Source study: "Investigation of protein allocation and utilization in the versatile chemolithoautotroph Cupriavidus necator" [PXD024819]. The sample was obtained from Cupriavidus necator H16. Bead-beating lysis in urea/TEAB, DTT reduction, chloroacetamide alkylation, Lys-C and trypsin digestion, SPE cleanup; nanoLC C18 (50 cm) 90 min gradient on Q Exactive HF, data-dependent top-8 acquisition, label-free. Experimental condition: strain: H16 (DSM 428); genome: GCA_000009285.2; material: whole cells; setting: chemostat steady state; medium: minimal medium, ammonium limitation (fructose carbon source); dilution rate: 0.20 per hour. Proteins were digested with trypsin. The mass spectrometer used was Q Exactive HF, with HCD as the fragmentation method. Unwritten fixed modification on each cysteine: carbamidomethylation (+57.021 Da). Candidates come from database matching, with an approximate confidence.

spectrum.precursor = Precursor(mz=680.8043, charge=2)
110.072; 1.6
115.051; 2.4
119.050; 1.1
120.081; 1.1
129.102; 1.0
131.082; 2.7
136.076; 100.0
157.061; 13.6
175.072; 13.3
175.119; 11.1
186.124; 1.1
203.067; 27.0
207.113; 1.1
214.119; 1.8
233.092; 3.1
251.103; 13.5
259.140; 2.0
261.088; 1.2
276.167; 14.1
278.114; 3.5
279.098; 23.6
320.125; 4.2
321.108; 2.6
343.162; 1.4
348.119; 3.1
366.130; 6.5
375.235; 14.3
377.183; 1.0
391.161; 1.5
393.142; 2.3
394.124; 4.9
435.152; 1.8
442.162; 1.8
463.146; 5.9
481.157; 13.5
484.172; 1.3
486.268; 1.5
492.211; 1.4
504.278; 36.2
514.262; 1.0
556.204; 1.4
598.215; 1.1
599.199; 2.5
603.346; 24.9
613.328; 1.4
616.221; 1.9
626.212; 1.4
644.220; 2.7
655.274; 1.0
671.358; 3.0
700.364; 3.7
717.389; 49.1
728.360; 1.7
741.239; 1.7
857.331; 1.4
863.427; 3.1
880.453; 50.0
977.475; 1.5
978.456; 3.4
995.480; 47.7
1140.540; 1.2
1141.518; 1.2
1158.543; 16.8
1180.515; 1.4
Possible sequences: {"SDYDYNVEVTR": 0.99}
Mods: none
Molecular formula: C58H85N15O23
Monoisotopic mass: 1359.5943 Da
Precursor error: -0.2 ppm
Intensity explained: 91%
Protein's organism: Cupriavidus necator
Matched peaks:
110.072; 1.6 none
115.051; 2.4 none
119.050; 1.1 none
120.081; 1.1 none
129.102; 1.0 none
131.082; 2.7 none
136.076; 100.0 Imm-Y
157.061; 13.6 none
175.072; 13.3 a2
175.119; 11.1 y1
186.124; 1.1 internal NV-CO
203.067; 27.0 b2
207.113; 1.1 none
214.119; 1.8 internal NV
233.092; 3.1 none
251.103; 13.5 internal DY-CO
259.140; 2.0 y2-NH3
261.088; 1.2 none
276.167; 14.1 y2
278.114; 3.5 internal YN
279.098; 23.6 internal DY
320.125; 4.2 none
321.108; 2.6 none
343.162; 1.4 internal NVE
348.119; 3.1 b3-H2O
366.130; 6.5 b3
375.235; 14.3 y3
377.183; 1.0 internal YNV
391.161; 1.5 none
393.142; 2.3 internal DYN
394.124; 4.9 internal DYD
435.152; 1.8 none
442.162; 1.8 internal YDY
463.146; 5.9 b4-H2O
481.157; 13.5 b4
484.172; 1.3 none
486.268; 1.5 y4-H2O
492.211; 1.4 internal DYNV
504.278; 36.2 y4
514.262; 1.0 none
556.204; 1.4 internal YDYN
598.215; 1.1 none
599.199; 2.5 none
603.346; 24.9 y5
613.328; 1.4 none
616.221; 1.9 a5
626.212; 1.4 b5-H2O
644.220; 2.7 b5
655.274; 1.0 none
671.358; 3.0 none
700.364; 3.7 y6-NH3
717.389; 49.1 y6
728.360; 1.7 none
741.239; 1.7 b6-NH3
857.331; 1.4 b7
863.427; 3.1 y7-NH3
880.453; 50.0 y7
977.475; 1.5 y8-H2O
978.456; 3.4 y8-NH3
995.480; 47.7 y8
1140.540; 1.2 y9-H2O
1141.518; 1.2 y9-NH3
1158.543; 16.8 y9
1180.515; 1.4 none